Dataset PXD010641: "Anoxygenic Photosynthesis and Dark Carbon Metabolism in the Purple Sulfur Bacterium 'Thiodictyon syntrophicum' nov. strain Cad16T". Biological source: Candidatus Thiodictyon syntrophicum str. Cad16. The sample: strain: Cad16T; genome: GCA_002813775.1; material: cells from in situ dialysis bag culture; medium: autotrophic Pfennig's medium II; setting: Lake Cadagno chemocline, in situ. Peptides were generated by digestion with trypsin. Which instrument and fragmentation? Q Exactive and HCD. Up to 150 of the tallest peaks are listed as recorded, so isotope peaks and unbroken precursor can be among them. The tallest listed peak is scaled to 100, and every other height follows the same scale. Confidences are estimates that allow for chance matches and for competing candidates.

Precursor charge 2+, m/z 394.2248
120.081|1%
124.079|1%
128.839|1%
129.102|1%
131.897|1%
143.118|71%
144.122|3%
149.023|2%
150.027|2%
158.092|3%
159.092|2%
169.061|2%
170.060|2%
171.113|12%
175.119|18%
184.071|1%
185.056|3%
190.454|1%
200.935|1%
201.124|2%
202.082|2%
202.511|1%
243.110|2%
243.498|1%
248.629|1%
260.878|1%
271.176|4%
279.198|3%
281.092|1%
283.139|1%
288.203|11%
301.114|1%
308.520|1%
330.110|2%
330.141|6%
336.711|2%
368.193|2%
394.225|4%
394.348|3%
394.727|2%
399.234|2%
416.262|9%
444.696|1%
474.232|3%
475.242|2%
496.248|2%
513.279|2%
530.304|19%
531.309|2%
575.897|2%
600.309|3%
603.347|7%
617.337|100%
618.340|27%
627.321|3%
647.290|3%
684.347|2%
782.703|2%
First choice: GLSNQIR
Estimated probability: 99%
Backbone bonds with an ion: 5 of 6
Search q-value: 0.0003
Neutral mass: 786.435 Da
Interpreted peaks:
a2	143.118
a2 13C	144.122
y1-NH3	158.092
b2	171.113
y1	175.119
internal-SN-H2O	184.071
internal-LS	201.124
internal-SN	202.082
internal-NQ	243.110
y2-NH3	271.176
y2	288.203
internal-SNQ	330.141
precursor^2	394.225
precursor^2 13C	394.727
y3-NH3	399.234
y3	416.262
y4-NH3	513.279
y4	530.304
y4 13C	531.309
y5-NH3	600.309
y5	617.337
y5 13C	618.340